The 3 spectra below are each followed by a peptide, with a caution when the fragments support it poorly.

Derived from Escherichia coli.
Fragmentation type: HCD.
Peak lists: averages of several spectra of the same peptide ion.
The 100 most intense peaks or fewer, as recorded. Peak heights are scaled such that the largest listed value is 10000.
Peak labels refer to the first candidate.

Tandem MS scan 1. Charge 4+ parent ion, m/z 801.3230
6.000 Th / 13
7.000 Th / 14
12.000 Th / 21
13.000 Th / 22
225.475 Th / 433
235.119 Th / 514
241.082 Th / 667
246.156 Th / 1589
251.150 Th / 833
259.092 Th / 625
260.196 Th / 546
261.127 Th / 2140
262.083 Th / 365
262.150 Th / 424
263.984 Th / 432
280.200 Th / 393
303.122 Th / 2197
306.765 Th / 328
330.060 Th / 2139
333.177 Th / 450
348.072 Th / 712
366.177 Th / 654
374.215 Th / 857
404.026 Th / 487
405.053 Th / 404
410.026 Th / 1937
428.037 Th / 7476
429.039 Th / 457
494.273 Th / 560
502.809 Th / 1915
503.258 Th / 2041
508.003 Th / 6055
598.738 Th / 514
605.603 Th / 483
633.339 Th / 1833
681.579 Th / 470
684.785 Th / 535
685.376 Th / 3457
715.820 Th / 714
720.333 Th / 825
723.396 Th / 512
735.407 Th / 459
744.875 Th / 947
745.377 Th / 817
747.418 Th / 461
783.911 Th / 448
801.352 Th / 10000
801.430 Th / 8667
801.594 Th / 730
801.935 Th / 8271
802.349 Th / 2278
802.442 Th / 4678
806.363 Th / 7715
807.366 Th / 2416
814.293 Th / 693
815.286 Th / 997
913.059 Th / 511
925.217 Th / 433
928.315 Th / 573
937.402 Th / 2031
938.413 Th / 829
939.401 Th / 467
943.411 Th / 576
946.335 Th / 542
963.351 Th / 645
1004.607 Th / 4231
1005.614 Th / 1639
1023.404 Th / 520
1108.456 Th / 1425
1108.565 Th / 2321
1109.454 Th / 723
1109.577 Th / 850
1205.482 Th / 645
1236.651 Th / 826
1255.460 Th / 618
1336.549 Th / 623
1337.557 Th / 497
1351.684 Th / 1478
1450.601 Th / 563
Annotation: 246.16 (y2 +AR); 374.22 (y3 +Q); 503.26 (y4 +E); 806.36 (y7 +SSE); 937.40 (y8 +M); 1336.55 (y13); 1450.60 (y14 +N); 963.35 (b10); 1205.48 (y11-NH3); 814.29 (b9-H2O); 815.29 (b9-NH3); 807.37 (y7 13C); 938.41 (y8 13C); 939.40 (y8 13C2); 1337.56 (y13 13C)
Best hit: NASNDGSEGMLGAGTGM(ox)DANGGNGNMSSEEQAR
Confidence in the match: 0.85
Not ruled out: anything else (prob. 0.15)
Explained intensity: 19% | Bonds covered: 8 of 32 | Residues whose order the peaks leave open: N1-M10, L11-A19, G21-N25, S27-E29, A32-R33

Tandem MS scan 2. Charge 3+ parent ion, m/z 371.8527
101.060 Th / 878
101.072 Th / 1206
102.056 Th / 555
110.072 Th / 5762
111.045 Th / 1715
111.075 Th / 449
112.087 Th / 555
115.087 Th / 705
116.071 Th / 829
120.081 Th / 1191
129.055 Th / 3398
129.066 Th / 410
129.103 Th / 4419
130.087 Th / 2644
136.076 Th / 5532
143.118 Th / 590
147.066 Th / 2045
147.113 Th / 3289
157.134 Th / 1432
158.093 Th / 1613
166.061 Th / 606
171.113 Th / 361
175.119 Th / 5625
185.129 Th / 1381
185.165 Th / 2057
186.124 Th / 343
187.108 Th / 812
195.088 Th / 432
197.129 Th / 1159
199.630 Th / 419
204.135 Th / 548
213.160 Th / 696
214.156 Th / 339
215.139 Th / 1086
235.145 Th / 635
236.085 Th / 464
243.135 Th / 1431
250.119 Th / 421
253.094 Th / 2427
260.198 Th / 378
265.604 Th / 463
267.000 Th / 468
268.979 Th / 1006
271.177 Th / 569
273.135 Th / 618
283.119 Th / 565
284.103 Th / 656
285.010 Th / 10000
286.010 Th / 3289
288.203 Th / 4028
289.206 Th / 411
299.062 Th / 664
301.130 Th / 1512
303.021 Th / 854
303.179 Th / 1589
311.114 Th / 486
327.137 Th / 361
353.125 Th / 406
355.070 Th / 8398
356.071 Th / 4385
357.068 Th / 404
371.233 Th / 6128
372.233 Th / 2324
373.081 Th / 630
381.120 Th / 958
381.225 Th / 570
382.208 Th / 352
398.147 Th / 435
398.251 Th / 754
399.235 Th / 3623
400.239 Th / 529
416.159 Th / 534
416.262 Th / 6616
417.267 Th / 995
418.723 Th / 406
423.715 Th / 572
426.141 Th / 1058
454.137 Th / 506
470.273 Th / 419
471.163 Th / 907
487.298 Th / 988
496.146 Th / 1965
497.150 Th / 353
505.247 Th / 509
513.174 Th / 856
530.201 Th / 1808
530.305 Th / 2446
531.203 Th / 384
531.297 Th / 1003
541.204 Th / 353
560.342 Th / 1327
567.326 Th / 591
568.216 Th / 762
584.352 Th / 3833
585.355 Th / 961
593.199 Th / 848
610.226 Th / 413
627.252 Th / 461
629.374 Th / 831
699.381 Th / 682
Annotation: 175.12 (y1 +R); 288.20 (y2 +L); 416.26 (y3 +Q); 487.30 (y4 +A); 584.35 (y5 +P); 699.38 (y6 +D); 418.72 (y7++ +H); 530.20 (b4); 265.60 (b4++); 627.25 (b5 +P); 158.09 (y1-NH3); 271.18 (y2-NH3); 398.25 (y3-H2O); 399.24 (y3-NH3); 470.27 (y4-NH3); 567.33 (y5-NH3); 398.15 (b3-NH3); 513.17 (b4-NH3); 610.23 (b5-NH3); 250.12 (a2); 416.16 (internal YHD); 101.07 (imm Q); 110.07 (imm H); 112.09 (imm R-NH3); 136.08 (imm Y); 111.08 (imm H 13C); 289.21 (y2 13C); 400.24 (y3-NH3 13C); 417.27 (y3 13C); 531.20 (b4 13C); 585.36 (y5 13C)
Best hit: NYHDPAQLR
Confidence in the match: 0.99
Not ruled out: none close
Explained intensity: 34% | Bonds covered: 7 of 8 | Residues whose order the peaks leave open: N1-Y2

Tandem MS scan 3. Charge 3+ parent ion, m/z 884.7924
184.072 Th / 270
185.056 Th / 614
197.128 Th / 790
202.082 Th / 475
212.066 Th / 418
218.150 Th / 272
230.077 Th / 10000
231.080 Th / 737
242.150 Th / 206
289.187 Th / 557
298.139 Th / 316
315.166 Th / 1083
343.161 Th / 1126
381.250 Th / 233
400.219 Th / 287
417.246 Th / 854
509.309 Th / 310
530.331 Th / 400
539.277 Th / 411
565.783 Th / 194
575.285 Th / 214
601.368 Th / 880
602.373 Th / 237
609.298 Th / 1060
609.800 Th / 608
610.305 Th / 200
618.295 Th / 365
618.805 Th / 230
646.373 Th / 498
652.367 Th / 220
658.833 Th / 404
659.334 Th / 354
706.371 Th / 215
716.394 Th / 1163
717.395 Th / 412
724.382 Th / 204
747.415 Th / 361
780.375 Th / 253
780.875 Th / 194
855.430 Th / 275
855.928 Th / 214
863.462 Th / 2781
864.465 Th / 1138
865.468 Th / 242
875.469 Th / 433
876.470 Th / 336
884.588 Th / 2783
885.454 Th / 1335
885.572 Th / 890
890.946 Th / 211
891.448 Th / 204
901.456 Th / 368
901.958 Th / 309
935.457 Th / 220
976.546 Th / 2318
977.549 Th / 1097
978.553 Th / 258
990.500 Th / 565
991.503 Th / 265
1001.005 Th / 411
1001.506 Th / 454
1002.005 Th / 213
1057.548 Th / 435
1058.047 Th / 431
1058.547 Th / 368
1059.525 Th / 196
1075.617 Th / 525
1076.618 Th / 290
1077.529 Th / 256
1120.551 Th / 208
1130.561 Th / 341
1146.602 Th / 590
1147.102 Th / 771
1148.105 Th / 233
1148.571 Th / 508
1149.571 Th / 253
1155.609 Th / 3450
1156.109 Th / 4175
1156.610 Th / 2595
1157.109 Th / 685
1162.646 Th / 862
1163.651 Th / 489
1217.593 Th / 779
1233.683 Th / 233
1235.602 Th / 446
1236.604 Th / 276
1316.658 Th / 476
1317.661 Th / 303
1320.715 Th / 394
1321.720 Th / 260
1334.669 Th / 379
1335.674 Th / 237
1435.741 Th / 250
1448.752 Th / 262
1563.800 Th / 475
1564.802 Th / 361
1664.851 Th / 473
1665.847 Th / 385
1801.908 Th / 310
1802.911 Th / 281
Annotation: 218.15 (y2 +AK); 289.19 (y3 +A); 417.25 (y4 +Q); 530.33 (y5 +I); 601.37 (y6 +A); 716.39 (y7 +D); 863.46 (y8 +F); 976.55 (y9 +I); 1075.62 (y10 +V); 1162.65 (y11 +S); 1233.68 (y12 +A); 1320.72 (y13 +S); 1435.74 (y14 +D); 1563.80 (y16 +GA); 1664.85 (y17 +T); 1801.91 (y18 +H); 901.46 (y18++); 1001.01 (y20++ +AQ); 1057.55 (y21++ +I); 1155.61 (y23++ +PV); 230.08 (b2 +NN(deam)); 343.16 (b3 +I); 539.28 (b5 +PV); 652.37 (b6 +I); 400.22 (y4-NH3); 212.07 (b2-H2O); 706.37 (b7-NH3); 780.38 (b16-H2O++); 202.08 (a2); 315.17 (a3); 197.13 (internal PV); 242.15 (internal IQ); 381.25 (internal PVIA); 509.31 (internal PVIAQ); 646.37 (internal PVIAQH); 231.08 (b2 13C); 602.37 (y6 13C); 717.40 (y7 13C); 780.88 (b16-H2O++ 13C); 864.47 (y8 13C); 865.47 (y8 13C2); 901.96 (y18++ 13C); 977.55 (y9 13C); 978.55 (y9 13C2); 1001.51 (y20++ 13C); 1002.01 (y20++ 13C2); 1058.05 (y21++ 13C); 1058.55 (y21++ 13C2); 1076.62 (y10 13C); 1156.11 (y23++ 13C); 1156.61 (y23++ 13C2); 1157.11 (y23++ 13C3); 1163.65 (y11 13C); 1321.72 (y13 13C); 1564.80 (y16 13C); 1665.85 (y17 13C); 1802.91 (y18 13C)
Best hit: NN(deam)IPVIAQHTGADSASVIFDAIQAAK
Confidence in the match: 0.60
Not ruled out: N(deam)NIPVIAQHTGADSASVIFDAIQAAK (prob. 0.40)
Too few site-determining ions to place the modification firmly.